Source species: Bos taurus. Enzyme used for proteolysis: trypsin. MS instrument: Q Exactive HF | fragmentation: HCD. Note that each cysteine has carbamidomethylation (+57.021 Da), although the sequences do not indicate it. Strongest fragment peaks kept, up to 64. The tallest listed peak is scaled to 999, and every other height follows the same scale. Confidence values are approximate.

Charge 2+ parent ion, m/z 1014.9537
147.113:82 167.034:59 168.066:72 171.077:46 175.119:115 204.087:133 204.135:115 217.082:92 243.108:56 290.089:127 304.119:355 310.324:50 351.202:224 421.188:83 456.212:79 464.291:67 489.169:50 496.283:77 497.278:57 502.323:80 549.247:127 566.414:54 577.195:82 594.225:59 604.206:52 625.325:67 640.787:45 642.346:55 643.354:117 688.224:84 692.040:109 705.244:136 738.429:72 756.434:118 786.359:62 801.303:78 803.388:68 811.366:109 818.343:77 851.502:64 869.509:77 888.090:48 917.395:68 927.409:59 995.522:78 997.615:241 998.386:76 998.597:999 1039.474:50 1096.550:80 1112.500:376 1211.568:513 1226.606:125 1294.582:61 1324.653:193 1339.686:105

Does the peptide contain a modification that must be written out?
No, none.

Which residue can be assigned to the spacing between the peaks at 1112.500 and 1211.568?
Between the peaks lies a gap of 99.068, matching valine (V), for which the residue mass is 99.068.

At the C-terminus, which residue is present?
R (arginine).

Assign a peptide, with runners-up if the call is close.
TDMDNQIVVSDYVQMDR [99%]

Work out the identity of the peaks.
| m/z | ion |
|---|---|
| 175.119 | y(1)+ |
| 217.082 | b(2)+ |
| 421.188 | y(3)+ |
| 549.247 | y(4)+ |
| 577.195 | b(5)+ |
| 688.224 | b(6)-NH3+ |
| 705.244 | b(6)+ |
| 801.303 | b(7)-NH3+ |
| 811.366 | y(6)+ |
| 818.343 | b(7)+ |
| 917.395 | b(8)+ |
| 1112.500 | y(9)+ |
| 1211.568 | y(10)+ |
| 1324.653 | y(11)+ |

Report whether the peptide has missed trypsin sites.
Missed cleavages: none.

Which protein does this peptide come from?
T-complex protein 1 subunit delta (CCT4, Q2T9X2), residues 261 to 277.

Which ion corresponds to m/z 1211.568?
Ion: y(10)+. m/z: 1211.568. Corresponds to the last 10 residues (VVSDYVQMDR), charge 1+.

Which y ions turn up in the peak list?
y1, y3, y4, y6, y9, y10 and y11.